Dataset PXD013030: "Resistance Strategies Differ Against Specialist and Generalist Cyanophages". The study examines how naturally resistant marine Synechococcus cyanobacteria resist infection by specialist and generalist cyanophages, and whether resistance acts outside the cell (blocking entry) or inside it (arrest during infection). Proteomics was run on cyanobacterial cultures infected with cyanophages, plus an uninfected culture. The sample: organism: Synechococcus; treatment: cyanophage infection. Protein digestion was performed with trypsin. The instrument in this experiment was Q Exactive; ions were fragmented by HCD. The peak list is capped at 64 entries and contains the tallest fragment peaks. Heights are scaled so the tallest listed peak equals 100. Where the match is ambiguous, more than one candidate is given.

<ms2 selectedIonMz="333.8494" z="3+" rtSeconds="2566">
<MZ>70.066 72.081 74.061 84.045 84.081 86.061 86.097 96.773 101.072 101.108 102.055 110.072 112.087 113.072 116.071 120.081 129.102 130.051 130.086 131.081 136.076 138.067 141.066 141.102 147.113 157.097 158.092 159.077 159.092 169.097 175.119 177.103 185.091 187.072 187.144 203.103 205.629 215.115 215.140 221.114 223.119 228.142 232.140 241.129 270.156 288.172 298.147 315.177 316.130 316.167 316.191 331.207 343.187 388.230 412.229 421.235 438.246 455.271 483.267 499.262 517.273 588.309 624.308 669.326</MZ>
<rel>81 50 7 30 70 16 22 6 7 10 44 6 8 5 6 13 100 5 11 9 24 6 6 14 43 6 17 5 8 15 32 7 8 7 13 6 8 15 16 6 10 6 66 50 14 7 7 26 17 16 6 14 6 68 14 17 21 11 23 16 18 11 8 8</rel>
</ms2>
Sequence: (cam)-TRPAEGVGR
Confidence: 90%
Mods: carbamidomethylation on the N-terminus
Monoisotopic mass: 998.5257 Da
Cleavages seen: 8 of 8
Interpreted peaks:
| m/z | ion |
|---|---|
| 70.066 | imm. P |
| 72.081 | imm. V |
| 74.061 | imm. T |
| 84.045 | imm. E-H2O |
| 102.055 | imm. E |
| 112.087 | imm. R-NH3 |
| 129.102 | GV-CO internal |
| 131.081 | a1 |
| 141.102 | PA-CO internal |
| 157.097 | GV internal |
| 158.092 | b2++ |
| 159.077 | b1 |
| 169.097 | PA internal |
| 175.119 | y1 |
| 187.072 | EG internal |
| 215.115 | y2-NH3 |
| 232.140 | y2 |
| 298.147 | b2-NH3 |
| 315.177 | b2 |
| 331.207 | y3 |
| 343.187 | y7++ |
| 388.230 | y4 |
| 412.229 | b3 |
| 421.235 | y8++ |
| 455.271 | a4 |
| 483.267 | b4 |
| 499.262 | y5-H2O |
| 517.273 | y5 |
| 588.309 | y6 |
| 669.326 | b6 |